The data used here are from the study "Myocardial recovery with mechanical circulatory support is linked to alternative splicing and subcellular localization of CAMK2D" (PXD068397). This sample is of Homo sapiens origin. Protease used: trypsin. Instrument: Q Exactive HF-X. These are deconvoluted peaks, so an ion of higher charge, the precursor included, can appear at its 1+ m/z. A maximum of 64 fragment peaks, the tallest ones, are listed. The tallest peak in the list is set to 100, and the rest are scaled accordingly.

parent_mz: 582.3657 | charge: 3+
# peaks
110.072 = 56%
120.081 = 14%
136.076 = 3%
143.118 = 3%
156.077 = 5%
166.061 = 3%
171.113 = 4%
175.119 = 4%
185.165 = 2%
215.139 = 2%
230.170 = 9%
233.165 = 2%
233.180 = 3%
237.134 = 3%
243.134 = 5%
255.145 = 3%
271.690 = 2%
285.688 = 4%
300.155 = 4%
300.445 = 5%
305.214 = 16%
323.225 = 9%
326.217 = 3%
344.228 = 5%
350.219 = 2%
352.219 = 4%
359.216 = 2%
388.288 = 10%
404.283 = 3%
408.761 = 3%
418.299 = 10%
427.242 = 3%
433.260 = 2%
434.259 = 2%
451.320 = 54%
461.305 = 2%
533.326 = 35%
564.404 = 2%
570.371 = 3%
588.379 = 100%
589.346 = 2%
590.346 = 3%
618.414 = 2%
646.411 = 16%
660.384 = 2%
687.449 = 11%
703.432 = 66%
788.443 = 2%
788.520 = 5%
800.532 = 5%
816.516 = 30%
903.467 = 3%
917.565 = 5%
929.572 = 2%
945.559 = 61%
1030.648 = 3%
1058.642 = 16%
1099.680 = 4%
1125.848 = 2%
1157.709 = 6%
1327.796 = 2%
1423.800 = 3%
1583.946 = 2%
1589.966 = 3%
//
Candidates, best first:
- [TMTpro]-LDIGLELVHK[TMTpro]: almost certain, 99%
Molecular formula: C68[13C]14H139N15[15N]4O21
Theoretical neutral mass: 1744.0744 Da
Error: +0.5 ppm
Bond coverage: 9 of 9
Source protein: Tudor and KH domain-containing protein (TDRKH, Q9Y2W6)
Species: Homo sapiens
Observed mass: 1744.075 Da
Assignments: 110.07 imm(H), 143.12 internal-IG-CO, 171.11 internal-IG, 215.14 internal-LE-CO, 237.13 internal-VH, 243.13 internal-LE, 300.16 internal-GLE, 305.21 whole tag, 344.23 y3++, 350.22 internal-LVH, 418.30 b1+, 451.32 y1+, 533.33 b2+, 570.37 y2-H2O+, 588.38 y2+, 618.41 a3+, 646.41 b3+, 687.45 y3+, 703.43 b4+, 788.52 a5+, 800.53 y4+, 816.52 b5+, 917.57 a6+, 929.57 y5+, 945.56 b6+, 1030.65 a7+, 1058.64 b7+, 1099.68 y7+, 1157.71 b8+, 1327.80 y9+